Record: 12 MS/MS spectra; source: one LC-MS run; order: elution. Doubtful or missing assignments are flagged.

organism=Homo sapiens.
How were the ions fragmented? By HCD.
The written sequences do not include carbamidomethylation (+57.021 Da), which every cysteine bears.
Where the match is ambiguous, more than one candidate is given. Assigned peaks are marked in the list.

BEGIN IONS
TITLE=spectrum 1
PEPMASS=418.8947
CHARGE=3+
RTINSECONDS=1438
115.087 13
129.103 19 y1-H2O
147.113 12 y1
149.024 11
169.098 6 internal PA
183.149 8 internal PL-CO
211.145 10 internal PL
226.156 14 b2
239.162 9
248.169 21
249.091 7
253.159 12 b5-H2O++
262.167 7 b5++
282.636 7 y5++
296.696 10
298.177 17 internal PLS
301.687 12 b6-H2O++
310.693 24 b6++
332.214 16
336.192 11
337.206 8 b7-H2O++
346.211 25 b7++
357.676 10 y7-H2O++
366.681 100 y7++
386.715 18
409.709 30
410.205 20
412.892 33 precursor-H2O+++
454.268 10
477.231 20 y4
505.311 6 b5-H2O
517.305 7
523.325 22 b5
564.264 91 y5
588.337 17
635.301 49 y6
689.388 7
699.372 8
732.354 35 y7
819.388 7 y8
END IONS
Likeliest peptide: PKPLSPASSQDK [0.99]
Formula: C54H91N15O19

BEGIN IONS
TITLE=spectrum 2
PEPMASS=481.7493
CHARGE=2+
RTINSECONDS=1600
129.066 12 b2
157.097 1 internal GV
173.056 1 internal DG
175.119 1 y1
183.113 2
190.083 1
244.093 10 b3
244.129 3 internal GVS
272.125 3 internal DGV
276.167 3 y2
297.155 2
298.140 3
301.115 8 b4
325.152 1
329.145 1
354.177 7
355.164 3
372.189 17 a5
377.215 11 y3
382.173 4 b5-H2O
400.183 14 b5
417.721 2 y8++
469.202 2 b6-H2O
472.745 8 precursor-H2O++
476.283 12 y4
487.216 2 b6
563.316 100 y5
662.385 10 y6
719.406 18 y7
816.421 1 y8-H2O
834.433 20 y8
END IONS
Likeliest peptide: GADGVSVTTR [0.99]
Formula: C38H67N13O16

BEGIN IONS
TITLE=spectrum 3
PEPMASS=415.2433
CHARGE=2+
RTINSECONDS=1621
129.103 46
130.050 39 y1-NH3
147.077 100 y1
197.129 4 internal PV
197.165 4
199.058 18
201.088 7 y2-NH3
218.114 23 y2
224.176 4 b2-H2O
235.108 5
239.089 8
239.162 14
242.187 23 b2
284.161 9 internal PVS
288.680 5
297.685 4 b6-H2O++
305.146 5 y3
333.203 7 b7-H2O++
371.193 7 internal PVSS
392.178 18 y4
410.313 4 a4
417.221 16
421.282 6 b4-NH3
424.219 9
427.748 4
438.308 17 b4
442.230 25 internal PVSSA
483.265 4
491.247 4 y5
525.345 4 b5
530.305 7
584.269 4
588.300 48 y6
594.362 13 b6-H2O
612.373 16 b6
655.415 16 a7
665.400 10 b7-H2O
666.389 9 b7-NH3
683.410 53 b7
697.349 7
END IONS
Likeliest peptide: KLPVSSAQ [0.99]
Formula: C36H64N10O12

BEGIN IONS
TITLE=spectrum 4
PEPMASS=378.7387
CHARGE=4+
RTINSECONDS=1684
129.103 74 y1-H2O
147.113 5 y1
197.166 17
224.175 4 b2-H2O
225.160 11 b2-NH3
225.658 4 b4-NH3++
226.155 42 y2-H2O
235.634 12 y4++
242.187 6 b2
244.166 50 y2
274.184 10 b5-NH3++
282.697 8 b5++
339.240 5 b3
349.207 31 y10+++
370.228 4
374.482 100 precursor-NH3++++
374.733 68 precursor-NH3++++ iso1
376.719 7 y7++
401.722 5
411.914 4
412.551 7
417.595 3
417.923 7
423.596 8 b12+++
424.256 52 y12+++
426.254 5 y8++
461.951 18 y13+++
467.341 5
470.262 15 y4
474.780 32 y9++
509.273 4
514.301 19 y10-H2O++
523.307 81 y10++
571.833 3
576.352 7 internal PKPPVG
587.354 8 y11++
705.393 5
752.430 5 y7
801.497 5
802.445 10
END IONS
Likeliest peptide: KLPKPPVGPKPEPK [0.99]
Formula: C72H122N18O17

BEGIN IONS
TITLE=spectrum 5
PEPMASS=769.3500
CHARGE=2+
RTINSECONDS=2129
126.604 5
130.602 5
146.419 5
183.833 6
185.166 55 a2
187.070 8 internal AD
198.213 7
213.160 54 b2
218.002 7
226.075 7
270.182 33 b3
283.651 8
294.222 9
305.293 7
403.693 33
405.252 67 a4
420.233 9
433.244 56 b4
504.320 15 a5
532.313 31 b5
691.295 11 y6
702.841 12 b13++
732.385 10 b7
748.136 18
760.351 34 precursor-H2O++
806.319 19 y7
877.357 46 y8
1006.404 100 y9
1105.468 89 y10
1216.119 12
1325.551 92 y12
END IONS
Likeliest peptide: VLGYVEADKENGEN[Deamidated] [0.70]; alternatively VLGYVEADKEN[Deamidated]GEN [0.15]

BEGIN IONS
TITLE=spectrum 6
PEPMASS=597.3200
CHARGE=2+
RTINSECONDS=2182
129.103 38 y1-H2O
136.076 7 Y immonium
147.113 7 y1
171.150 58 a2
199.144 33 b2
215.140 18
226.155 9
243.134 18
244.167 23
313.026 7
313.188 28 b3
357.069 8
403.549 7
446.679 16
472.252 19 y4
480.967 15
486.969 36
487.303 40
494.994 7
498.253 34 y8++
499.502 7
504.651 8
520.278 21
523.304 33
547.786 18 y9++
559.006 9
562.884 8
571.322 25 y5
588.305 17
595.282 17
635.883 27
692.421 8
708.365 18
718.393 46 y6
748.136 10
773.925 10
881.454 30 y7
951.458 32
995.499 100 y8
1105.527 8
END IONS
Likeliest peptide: VVNYFVSHTK [0.99]
Formula: C56H84N14O15

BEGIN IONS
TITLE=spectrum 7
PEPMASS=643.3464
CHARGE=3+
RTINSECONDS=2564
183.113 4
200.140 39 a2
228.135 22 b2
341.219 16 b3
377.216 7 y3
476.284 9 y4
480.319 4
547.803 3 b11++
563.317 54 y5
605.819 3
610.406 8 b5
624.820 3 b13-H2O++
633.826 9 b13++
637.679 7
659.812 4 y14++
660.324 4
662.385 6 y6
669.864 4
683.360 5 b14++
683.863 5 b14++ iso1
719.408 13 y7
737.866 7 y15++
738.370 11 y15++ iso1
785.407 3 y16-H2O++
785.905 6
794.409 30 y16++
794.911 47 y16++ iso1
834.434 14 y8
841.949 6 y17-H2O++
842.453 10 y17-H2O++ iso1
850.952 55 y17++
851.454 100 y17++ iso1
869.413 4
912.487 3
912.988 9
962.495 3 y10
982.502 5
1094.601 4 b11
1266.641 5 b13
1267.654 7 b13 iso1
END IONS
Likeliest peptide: NLLLRPSGDGADGVSVTTR [0.99]
Formula: C80H138N26O29

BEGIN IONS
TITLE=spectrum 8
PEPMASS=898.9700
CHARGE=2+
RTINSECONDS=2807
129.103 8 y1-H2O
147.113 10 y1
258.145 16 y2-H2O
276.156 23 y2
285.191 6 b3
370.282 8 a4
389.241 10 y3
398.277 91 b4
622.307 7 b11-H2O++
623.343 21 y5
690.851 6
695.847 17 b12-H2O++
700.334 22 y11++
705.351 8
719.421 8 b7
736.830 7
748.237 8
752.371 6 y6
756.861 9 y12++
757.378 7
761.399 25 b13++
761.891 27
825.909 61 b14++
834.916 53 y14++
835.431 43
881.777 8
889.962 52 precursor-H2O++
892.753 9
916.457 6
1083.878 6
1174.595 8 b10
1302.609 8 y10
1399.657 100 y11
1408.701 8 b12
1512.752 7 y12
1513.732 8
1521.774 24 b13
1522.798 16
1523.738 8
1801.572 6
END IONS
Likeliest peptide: KGVLPSHYYESFLEK [0.99]
Formula: C85H125N19O24

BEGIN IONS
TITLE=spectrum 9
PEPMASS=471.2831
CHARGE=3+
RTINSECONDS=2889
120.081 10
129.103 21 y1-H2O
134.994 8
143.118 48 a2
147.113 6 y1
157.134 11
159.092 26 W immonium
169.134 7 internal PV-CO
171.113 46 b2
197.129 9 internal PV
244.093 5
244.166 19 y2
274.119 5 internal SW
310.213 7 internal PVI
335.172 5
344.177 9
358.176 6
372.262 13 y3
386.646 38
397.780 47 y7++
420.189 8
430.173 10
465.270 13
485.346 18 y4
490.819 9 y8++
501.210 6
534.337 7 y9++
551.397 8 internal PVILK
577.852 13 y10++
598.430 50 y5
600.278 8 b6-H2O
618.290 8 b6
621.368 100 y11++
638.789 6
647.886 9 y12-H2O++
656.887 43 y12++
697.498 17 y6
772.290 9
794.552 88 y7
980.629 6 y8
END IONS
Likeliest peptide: VASSSWPVILKPK [0.99]
Formula: C67H110N16O17

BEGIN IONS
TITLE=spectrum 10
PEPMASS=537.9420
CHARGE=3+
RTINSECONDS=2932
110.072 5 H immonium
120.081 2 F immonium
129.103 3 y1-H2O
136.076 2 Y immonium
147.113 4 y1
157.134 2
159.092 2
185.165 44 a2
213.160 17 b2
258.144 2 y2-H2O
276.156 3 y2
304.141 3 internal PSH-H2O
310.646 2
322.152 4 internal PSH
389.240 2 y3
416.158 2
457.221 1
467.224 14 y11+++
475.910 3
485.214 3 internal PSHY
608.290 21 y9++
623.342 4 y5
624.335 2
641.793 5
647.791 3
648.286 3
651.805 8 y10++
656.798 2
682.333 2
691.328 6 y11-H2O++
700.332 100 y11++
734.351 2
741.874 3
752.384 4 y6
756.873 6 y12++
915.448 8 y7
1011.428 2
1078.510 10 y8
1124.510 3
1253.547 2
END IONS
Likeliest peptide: VLPSHYYESFLEK [0.99]
Formula: C77H110N16O22

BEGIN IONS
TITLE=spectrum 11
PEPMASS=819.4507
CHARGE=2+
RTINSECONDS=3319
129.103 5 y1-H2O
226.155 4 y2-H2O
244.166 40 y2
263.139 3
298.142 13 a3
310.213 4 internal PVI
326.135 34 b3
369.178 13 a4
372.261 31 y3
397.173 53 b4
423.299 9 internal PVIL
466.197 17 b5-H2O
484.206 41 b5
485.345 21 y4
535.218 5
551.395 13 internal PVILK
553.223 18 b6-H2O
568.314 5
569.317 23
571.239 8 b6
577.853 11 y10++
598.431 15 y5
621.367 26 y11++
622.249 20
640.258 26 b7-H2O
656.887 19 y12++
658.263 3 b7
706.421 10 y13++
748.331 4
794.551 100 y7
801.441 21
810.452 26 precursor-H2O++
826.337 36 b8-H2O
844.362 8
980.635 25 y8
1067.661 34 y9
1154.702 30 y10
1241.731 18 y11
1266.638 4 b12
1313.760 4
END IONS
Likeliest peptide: [Gln->pyro-Glu]-QDVASSSWPVILKPK [0.99]
Formula: C76H120N18O22

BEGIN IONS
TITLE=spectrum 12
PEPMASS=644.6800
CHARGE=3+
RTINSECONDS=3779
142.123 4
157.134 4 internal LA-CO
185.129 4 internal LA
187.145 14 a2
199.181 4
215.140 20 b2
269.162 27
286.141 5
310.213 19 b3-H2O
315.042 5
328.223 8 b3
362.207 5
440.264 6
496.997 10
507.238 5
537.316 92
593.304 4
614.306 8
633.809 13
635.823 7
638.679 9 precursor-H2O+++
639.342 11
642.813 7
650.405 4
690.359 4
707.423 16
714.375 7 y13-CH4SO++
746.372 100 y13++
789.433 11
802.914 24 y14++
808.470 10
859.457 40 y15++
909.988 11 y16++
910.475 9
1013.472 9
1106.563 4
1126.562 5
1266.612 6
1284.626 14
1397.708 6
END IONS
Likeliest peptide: LTLLPGHLYM[Oxidation]MSEVLAK [0.50]; alternatively LTLLPGHLYMM[Oxidation]SEVLAK [0.35]